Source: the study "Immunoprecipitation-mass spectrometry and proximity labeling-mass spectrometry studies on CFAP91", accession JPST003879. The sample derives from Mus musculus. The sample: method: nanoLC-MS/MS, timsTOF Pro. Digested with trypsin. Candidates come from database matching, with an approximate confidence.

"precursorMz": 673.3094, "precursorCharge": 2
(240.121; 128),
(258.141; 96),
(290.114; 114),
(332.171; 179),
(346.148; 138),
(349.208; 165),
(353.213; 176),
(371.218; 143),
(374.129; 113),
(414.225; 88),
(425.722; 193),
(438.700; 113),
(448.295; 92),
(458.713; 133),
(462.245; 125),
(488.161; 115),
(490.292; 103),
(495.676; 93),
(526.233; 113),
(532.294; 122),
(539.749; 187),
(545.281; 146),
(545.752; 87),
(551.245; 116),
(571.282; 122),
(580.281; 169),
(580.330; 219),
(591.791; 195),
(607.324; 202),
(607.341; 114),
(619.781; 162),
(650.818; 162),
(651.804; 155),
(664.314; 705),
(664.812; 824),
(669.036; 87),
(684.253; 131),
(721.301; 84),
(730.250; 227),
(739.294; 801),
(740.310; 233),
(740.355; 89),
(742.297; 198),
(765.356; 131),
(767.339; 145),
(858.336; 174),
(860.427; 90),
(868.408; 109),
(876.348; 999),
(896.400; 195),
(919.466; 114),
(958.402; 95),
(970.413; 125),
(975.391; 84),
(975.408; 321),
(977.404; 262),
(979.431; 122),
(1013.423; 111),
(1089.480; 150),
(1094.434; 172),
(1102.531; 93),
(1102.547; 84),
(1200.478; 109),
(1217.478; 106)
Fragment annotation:
* 739.294 = y6
* 876.348 = y7 +H
* 975.408 = y8 +V
* 580.281 = y10^2 +AL
* 607.324 = b5
* 767.339 = b6 +C[Carbamidomethyl]
* 896.400 = b7 +E
* 858.336 = y7-H2O
* 958.402 = y8-NH3
* 979.431 = b8-H2O
* 664.314 = precursor-H2O^2
* 664.812 = precursor-H2O^2 isotope
Interpretation: [Carbamidomethyl]-EALVHC[Carbamidomethyl]ETDSK
Estimated confidence: moderate
Could also be: E[Carbamidomethyl]ALVHC[Carbamidomethyl]ETDSK (very weak)
The doubt is over which residue is modified.
From protein: Tetratricopeptide repeat protein 21B (Ttc21b, Q0HA38) | Residues: 908-918 | Species: Mus musculus